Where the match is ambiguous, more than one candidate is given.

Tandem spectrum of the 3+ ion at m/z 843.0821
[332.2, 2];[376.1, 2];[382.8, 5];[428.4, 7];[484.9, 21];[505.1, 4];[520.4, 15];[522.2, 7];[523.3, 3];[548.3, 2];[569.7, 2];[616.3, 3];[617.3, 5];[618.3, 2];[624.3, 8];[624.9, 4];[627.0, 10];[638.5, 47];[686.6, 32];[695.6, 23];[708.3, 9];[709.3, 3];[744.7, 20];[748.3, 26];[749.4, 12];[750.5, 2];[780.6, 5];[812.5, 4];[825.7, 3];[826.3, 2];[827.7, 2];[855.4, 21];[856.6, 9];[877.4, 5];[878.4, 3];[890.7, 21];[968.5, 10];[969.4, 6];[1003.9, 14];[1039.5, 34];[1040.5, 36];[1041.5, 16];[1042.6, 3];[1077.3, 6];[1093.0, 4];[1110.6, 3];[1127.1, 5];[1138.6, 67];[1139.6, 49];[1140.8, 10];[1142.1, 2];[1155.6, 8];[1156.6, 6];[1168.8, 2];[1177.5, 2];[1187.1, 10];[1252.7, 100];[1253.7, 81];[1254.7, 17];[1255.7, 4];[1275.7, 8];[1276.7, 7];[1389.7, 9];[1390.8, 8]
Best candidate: (tmt)-NFGC(cam)FLAVHPDYEPEFVTR
Estimated confidence: near certain, 99%
Modifications: a TMT 6/10/11-plex tag on the N-terminus and carbamidomethylation on C4
Formula: C114[13C]4H168N27[15N]O32S
Theoretical neutral mass: 2526.2205 Da
Intensity explained: 84%
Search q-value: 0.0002
Protein match: E3 ubiquitin-protein ligase HERC2 (PAPYR_6903, A0ABQ8UH86)
Measured neutral mass: 2526.224 Da
Order not fixed by the main ion series: N1-G3, P14-E15, F16-R19
Peak annotations: {"b6++": 484.9, "y4": 522.2, "y4 M+1": 523.3, "b3": 548.3, "y10++": 627.0, "b9++": 638.5, "b10++ or y11-H2O++": 686.6, "y11++": 695.6, "b4": 708.3, "b4 M+1": 709.3, "y12++ or b11++": 744.7, "y6": 748.3, "y6 M+1": 749.4, "y13++": 780.6, "b5": 855.4, "y7": 877.4, "y7 M+1": 878.4, "b13++": 890.7, "b6": 968.5, "b6 M+1": 969.4, "b15++": 1003.9, "b7": 1039.5, "y8": 1040.5, "y8 M+1": 1041.5, "a8": 1110.6, "b8": 1138.6, "b8 M+1": 1139.6, "y9": 1155.6, "y9 M+1": 1156.6, "y10": 1252.7, "y10 M+1": 1253.7, "b9": 1275.7, "b9 M+1": 1276.7, "y11": 1389.7, "y11 M+1": 1390.8}

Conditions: Origin (species): Paratrimastix pyriformis. Recorded for this sample: material: cells; tmt channels: differential centrifugation subcellular fractions (LOPIT). Digest: trypsin. Fragmentation: CID; instrument: Orbitrap Fusion. Expect fragment mass errors of up to 0.5 m/z.